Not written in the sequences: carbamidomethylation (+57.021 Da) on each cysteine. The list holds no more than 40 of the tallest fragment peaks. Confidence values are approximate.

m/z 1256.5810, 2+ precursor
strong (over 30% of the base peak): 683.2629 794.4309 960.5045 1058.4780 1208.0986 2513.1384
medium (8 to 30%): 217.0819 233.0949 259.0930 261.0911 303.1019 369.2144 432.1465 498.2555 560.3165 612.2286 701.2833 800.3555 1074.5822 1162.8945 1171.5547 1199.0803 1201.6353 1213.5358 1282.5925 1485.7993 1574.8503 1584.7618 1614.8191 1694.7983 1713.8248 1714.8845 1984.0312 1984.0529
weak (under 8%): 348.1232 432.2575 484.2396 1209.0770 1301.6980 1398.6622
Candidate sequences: {"(+42.01)-MEEPTAVEGQVQLPS(+79.97)PHQGSLR": "99%"}
Modifications: acetylation on the N-terminus and phosphorylation on S15
Theoretical neutral mass: 2511.1465 Da
Explained intensity: 63%
Backbone bonds with an ion: 10 of 21
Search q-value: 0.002
From protein: Transmembrane protein 169 (TMEM169, Q96HH4)
Location: 1-22
Observed mass: 2511.147 Da
Order taken from the database: M1-E2, P4-A6, E8-V11, P14-S15, P16-H17, G19-R22
Peak assignments: internal EE (259.0930), b2 (303.1019), internal PTAV (369.2144), b3 (432.1465), y4 (432.2575), internal PTAVE (498.2555), y5 (560.3165), b5-H2O (612.2286), b6-H2O (683.2629), b6 (701.2833), y7 (794.4309), b7 (800.3555), y9-H3PO4 (960.5045), y9 (1058.4780), y10 (1171.5547), y11-H3PO4 (1201.6353), b11 (1213.5358), y11-NH3 (1282.5925), y14-H3PO4 (1485.7993), y15-H3PO4 (1614.8191), y15-H2O (1694.7983)

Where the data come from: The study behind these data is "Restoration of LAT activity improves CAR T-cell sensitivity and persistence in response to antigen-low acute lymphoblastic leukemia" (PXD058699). Material from Homo sapiens was analysed. The digest was prepared with trypsin. Instrument: Q Exactive HF-X. Fragment m/z values are singly charged equivalents where a charge could be assigned, and as recorded otherwise.